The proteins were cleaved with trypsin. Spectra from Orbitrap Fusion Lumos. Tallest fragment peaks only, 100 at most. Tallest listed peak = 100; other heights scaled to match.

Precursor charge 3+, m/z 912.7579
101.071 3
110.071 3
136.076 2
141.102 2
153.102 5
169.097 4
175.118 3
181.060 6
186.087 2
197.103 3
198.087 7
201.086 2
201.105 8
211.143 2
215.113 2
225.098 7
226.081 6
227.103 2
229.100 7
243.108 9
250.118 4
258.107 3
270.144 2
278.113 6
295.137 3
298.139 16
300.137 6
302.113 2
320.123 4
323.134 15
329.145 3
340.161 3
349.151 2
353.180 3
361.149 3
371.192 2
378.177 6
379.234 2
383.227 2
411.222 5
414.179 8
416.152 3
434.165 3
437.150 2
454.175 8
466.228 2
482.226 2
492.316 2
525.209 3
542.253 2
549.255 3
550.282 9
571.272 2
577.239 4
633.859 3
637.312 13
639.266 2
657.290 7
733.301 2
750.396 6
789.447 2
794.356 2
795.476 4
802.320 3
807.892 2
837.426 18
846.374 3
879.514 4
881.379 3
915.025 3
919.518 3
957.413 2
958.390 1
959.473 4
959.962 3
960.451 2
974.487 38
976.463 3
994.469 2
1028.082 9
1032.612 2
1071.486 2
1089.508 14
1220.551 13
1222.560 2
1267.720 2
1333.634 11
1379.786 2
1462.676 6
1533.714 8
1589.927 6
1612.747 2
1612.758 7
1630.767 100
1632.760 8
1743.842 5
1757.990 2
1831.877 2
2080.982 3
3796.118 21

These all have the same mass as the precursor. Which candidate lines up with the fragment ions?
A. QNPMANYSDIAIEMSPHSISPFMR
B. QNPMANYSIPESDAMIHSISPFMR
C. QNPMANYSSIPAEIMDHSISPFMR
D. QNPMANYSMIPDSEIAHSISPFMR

C, that is, QNPMANYSSIPAEIMDHSISPFMR. b and y ion matches: 10 for A, 10 for B, 16 for C and 10 for D.

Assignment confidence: 0.99
Peak annotations: 101.071 is a1+; 110.071 is immonium H; 136.076 is immonium Y; 141.102 is PA-CO internal; 169.097 is PA internal; 175.118 is y1+; 186.087 is AN internal; 201.086 is AE internal; 201.105 is PM-CO internal; 211.143 is IP internal; 215.113 is a2+; 225.098 is b2-H2O+; 226.081 is b2-NH3+; 229.100 is PM internal; 243.108 is b2+; 250.118 is NY-CO internal; 278.113 is NY internal; 298.139 is PAE internal; 300.137 is PMA internal; 323.134 is b3-NH3+; 340.161 is b3+; 349.151 is ANY internal; 411.222 is IPAE internal; 414.179 is NPMA internal; 454.175 is b4-NH3+; 525.209 is b5-NH3+; 550.282 is y4+; 577.239 is PMANY internal; 637.312 is y5+; 657.290 is PAEIMD internal; 750.396 is y6+; 802.320 is b7-NH3+; 837.426 is y7+; 974.487 is y8+; 1089.508 is y9+; 1220.551 is y10+; 1333.634 is y11+; 1462.676 is y12+; 1533.714 is y13+; 1612.758 is y14-H2O+; 1630.767 is y14+; 1743.842 is y15+; 2080.982 is y18+